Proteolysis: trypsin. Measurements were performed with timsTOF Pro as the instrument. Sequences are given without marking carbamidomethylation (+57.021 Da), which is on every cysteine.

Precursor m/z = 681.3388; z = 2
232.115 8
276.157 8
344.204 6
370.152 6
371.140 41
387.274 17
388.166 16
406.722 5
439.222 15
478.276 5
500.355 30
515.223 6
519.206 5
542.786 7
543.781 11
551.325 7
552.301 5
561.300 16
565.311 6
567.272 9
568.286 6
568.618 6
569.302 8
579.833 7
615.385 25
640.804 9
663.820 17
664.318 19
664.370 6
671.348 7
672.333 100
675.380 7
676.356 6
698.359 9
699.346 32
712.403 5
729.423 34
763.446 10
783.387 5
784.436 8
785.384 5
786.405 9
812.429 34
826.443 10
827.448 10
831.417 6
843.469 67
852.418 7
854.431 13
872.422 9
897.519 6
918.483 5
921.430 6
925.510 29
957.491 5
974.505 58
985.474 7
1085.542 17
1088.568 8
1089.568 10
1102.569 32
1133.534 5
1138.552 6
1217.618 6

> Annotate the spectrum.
{"y3 +LVR": 387.27, "y4 +L": 500.36, "y5 +D": 615.39, "y6 +N": 729.42, "y7 +N": 843.47, "y8 +M": 974.51, "y9 +Q": 1102.57, "b3 +QMQ": 388.17, "b4 +M": 519.21, "y6-NH3": 712.40, "y7-NH3": 826.44, "y8-NH3": 957.49, "y9-NH3": 1085.54, "y9-H2O²⁺": 542.79, "b3-H2O": 370.15, "b3-NH3": 371.14, "a2": 232.12, "precursor-H2O²⁺": 672.33, "y7-NH3 M+1": 827.45}

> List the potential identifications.
QMQMNNDLLVR
Confidence: 99%

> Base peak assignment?
m/z 672.333 corresponds to precursor-H2O²⁺, i.e. the whole peptide after loss of water.

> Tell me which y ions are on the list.
y3, y4, y5, y6, y7, y8 and y9.